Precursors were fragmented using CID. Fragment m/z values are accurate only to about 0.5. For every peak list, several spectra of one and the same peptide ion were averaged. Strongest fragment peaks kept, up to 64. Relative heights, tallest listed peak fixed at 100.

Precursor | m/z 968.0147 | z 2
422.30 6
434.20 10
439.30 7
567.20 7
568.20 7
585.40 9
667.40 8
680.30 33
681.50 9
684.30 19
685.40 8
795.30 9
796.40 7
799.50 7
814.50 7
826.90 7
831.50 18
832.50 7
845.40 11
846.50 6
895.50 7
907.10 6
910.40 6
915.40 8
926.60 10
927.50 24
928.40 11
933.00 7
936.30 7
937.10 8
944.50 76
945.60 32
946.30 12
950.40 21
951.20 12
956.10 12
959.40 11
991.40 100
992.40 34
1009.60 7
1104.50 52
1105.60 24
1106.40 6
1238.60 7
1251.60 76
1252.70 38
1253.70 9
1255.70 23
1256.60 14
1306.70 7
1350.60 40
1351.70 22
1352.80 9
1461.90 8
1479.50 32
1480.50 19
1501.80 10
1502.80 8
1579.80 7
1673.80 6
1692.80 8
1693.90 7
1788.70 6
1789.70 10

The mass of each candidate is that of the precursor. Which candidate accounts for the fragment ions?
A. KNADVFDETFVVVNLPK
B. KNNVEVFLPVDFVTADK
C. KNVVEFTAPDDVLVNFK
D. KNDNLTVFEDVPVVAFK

B: KNNVEVFLPVDFVTADK. b and y ions matched in the spectrum: 4 for A, 18 for B, 3 for C and 5 for D.

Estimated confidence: confident, 99%
Peak labels: y9 = 991.40 | b8 = 944.50 | y11 = 1251.60 | y10 = 1104.50 | y12 = 1350.60 | y11 M+1 = 1252.70 | y9 M+1 = 992.40 | y6 = 680.30 | b8 M+1 = 945.60 | y10 M+1 = 1105.60 | b8-NH3 = 927.50 | b11 = 1255.70 | y12 M+1 = 1351.70 | b6 = 684.30 | b7 = 831.50 | b11 M+1 = 1256.60 | b8-NH3 M+1 = 928.40 | b8-H2O = 926.60 | b13 = 1501.80 | y4 = 434.20 | y7 = 795.30 | b5 = 585.40 | y15 = 1692.80 | b6 M+1 = 685.40 | b13 M+1 = 1502.80 | b11-NH3 = 1238.60 | b5-NH3 = 568.20 | b5-H2O = 567.20 | b7-NH3 = 814.50 | y15 M+1 = 1693.90 | b7 M+1 = 832.50 | b15 = 1673.80